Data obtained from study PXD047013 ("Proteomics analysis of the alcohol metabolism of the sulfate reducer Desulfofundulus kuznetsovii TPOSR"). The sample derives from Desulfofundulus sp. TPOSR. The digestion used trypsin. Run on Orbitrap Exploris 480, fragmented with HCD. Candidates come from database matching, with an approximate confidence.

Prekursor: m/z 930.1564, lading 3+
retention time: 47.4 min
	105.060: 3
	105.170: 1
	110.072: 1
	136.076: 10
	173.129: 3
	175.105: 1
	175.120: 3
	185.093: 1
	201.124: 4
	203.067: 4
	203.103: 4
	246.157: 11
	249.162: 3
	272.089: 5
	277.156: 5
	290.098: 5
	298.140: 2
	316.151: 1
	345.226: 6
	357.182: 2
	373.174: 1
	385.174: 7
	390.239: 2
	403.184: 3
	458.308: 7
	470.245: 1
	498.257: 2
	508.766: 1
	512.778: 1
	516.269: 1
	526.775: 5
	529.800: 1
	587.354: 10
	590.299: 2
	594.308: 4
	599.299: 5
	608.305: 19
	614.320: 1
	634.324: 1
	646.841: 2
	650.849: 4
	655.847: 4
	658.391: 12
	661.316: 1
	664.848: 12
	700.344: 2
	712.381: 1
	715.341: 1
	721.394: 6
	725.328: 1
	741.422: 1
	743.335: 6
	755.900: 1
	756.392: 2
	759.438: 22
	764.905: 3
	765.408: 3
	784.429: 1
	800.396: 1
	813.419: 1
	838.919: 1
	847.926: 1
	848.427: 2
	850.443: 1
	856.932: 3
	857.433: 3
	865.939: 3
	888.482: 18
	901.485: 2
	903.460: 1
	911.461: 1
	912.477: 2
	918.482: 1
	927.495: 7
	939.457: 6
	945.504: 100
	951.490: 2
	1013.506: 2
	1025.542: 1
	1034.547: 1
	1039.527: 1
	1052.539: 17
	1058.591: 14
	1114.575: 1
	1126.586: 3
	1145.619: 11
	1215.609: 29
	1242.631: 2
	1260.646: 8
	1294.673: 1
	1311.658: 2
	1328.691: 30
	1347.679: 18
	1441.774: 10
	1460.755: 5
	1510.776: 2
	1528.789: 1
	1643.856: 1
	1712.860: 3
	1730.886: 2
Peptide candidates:
1) TTTSNTHPVIYIISDSIGETAELVAR (very high, 99%)
PTMs: none; Error: +6.6 ppm; Share of listed intensity explained: 88%; Cleavages seen: 19 of 25; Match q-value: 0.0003; Protein match: Putative pyruvate, phosphate dikinase regulatory protein (SAMN02745219_00018, A0A1M6A5T5); Residues: 15-40; Precursor neutral mass: 2787.447 Da; Specificity: one end was not made by the enzyme
Peak labels: {"y1": 175.120, "y2": 246.157, "y3": 345.226, "y4": 458.308, "y5": 587.354, "y6": 658.391, "y7": 759.438, "y8": 888.482, "y9": 945.504, "y10": 1058.591, "y10 2+": 529.800, "y11": 1145.619, "y12": 1260.646, "y13": 1347.679, "y14": 1460.755, "b2": 203.103, "b7": 743.335, "b9": 939.457, "b10": 1052.539, "b10 2+": 526.775, "b11": 1215.609, "b11 2+": 608.305, "b12": 1328.691, "b12 2+": 664.848, "b13": 1441.774, "b13 2+": 721.394, "b14": 1528.789, "b14 2+": 764.905, "b16": 1730.886, "b16 2+": 865.939, "y7-H2O": 741.422, "y9-H2O": 927.495, "y12-H2O": 1242.631, "b2-H2O": 185.093, "b4-H2O": 373.174, "b7-H2O": 725.328, "b11-H2O 2+": 599.299, "b12-NH3": 1311.658, "b12-H2O 2+": 655.847, "b13-H2O 2+": 712.381, "b14-H2O 2+": 755.900, "b14-NH3 2+": 756.392, "b15-H2O 2+": 813.419, "b16-H2O": 1712.860, "b16-H2O 2+": 856.932, "b16-NH3 2+": 857.433, "a2": 175.105, "a7": 715.341, "a9": 911.461, "internal IS-CO": 173.129, "internal IS": 201.124, "internal SD": 203.067, "internal IY-CO": 249.162, "internal SDS-H2O": 272.089, "internal IY": 277.156, "internal SDS": 290.098, "internal ISD-H2O": 298.140, "internal ISD": 316.151, "internal IYI": 390.239, "internal ISDS": 403.184, "immonium H": 110.072, "immonium Y": 136.076, "b14 2+ isotope": 765.408}